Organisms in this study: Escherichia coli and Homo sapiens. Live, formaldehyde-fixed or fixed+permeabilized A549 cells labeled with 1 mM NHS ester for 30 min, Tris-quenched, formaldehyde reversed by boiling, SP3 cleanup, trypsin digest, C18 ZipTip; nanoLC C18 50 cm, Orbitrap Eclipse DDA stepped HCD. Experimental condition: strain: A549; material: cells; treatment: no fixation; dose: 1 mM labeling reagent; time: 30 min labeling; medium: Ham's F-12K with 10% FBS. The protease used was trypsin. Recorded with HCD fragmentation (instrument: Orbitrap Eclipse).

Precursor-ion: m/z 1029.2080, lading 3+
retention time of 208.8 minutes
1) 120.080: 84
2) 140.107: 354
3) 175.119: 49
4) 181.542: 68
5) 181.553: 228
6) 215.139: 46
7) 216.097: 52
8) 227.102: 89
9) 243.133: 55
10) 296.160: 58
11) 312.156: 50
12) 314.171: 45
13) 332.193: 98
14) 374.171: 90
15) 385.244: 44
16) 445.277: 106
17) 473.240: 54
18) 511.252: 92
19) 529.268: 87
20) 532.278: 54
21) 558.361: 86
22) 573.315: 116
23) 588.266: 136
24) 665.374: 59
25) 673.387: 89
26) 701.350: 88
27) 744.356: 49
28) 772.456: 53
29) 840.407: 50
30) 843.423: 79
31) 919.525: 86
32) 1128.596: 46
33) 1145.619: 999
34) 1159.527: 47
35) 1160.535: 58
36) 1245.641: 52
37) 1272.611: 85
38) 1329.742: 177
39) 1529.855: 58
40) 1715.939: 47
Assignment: ELASQPDVDGFLVGGASLK[Propionyl]PEFVDIINAK
ID confidence: good
Formula: C140H221N33O45; Intensity explained: 75%; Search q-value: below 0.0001; Species: Homo sapiens; Neutral mass: 3084.602 Da
Peaks accounted for:
1) 120.080: 84 imm. F
2) 140.107: 354 unknown
3) 175.119: 49 unknown
4) 181.542: 68 unknown
5) 181.553: 228 unknown
6) 215.139: 46 a2
7) 216.097: 52 internal SQ
8) 227.102: 89 internal PE
9) 243.133: 55 b2
10) 296.160: 58 b3-18
11) 312.156: 50 internal PDV
12) 314.171: 45 b3
13) 332.193: 98 y3
14) 374.171: 90 internal PEF
15) 385.244: 44 internal SLK[Propionyl]
16) 445.277: 106 y4
17) 473.240: 54 internal PEFV
18) 511.252: 92 b5-18
19) 529.268: 87 unknown
20) 532.278: 54 unknown
21) 558.361: 86 y5
22) 573.315: 116 y10(2+)
23) 588.266: 136 internal PEFVD
24) 665.374: 59 y11(2+)
25) 673.387: 89 y6
26) 701.350: 88 internal PEFVDI
27) 744.356: 49 unknown
28) 772.456: 53 y7
29) 840.407: 50 b8
30) 843.423: 79 unknown
31) 919.525: 86 y8
32) 1128.596: 46 y10-17
33) 1145.619: 999 y10
34) 1159.527: 47 b11
35) 1160.535: 58 b11 M+1
36) 1245.641: 52 unknown
37) 1272.611: 85 b12
38) 1329.742: 177 y11
39) 1529.855: 58 y13
40) 1715.939: 47 unknown